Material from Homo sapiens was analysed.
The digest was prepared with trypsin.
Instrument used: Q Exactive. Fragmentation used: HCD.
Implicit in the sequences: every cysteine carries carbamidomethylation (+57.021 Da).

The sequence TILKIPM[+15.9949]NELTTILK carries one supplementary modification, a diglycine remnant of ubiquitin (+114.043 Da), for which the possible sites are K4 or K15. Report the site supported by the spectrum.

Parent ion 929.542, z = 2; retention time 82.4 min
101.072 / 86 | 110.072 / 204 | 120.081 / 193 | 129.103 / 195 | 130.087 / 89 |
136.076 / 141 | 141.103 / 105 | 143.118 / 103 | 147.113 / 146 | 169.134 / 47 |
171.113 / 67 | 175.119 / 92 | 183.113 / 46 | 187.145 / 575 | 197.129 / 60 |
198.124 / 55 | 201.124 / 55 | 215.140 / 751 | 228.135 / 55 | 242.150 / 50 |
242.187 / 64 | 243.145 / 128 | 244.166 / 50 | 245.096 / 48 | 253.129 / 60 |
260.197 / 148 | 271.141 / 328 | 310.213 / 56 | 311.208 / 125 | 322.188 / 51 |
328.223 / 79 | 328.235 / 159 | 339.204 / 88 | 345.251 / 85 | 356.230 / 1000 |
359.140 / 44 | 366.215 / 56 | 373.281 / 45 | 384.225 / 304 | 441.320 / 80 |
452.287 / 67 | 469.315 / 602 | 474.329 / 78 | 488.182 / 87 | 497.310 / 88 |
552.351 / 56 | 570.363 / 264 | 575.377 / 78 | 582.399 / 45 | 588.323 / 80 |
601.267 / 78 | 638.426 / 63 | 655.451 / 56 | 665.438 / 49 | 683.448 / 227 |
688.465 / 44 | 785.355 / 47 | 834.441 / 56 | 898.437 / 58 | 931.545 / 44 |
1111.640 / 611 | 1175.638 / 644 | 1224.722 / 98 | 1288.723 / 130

K4 fits y2 at 260.197, b5 at 683.448 and y10 at 1175.638; the alternative, K15, fails to. It sits on K4: TILK[+114.0429]IPM[+15.9949]NELTTILK.

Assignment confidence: high, 99%
Marked peaks: {"y1-H2O": 129.103, "y1-NH3": 130.087, "y1": 147.113, "a2": 187.145, "b2-H2O": 197.129, "b2": 215.140, "y2-H2O": 242.187, "y2": 260.197, "b3-H2O": 310.213, "b3": 328.223, "int PM[+15.9949]N": 359.140, "y3": 373.281, "int ILK[+114.0429]": 469.315, "y4": 474.329, "int PM[+15.9949]NE": 488.182, "b4-H2O": 552.351, "b4": 570.363, "y5": 575.377, "int ILK[+114.0429]I": 582.399, "y10^2": 588.323, "int PM[+15.9949]NEL": 601.267, "a5": 655.451, "b5-H2O": 665.438, "b5": 683.448, "y6": 688.465, "y8": 931.545, "y10-CH4SO": 1111.640, "y10": 1175.638, "y11-CH4SO": 1224.722, "y11": 1288.723}